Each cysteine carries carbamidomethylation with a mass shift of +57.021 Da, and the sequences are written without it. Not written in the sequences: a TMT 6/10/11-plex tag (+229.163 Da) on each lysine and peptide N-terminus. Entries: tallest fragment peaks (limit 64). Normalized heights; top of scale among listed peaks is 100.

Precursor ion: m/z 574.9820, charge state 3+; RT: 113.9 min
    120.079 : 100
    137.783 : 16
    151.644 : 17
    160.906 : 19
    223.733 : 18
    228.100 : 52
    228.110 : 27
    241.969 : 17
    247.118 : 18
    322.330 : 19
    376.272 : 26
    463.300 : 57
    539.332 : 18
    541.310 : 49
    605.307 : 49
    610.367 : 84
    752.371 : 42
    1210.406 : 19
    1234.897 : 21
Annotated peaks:
376.272 y1+ +K
463.300 y2+ +S
610.367 y3+ +F
605.307 b3+ +M(+15.99)LD
752.371 b4+ +F
541.310 b3-CH4SO+
120.079 imm F
Peptide call: M(+15.99)LDFFTIFSK
Reliability: secure, 99%
Mods: oxidation on M1 | Molecular formula: C77[13C]8H129N13[15N]2O20S | Monoisotopic mass: 1721.9468 Da | Bonds covered: 5 of 9 | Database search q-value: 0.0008 | Source protein: Signal recognition particle receptor subunit alpha (Srpra, Q9DBG7) | Measured neutral mass: 1721.924 Da

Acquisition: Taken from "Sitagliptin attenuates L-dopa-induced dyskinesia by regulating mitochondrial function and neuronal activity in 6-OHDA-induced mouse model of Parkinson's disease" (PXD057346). The specimen is from Mus musculus. Recorded for this sample: run type: fraction series; material: striatum; mixed conditions: vehicle + L-dopa and sitagliptin + L-dopa; fraction: fraction 09. Digestion was done with trypsin. MS/MS on Orbitrap Exploris 240, fragmentation by HCD.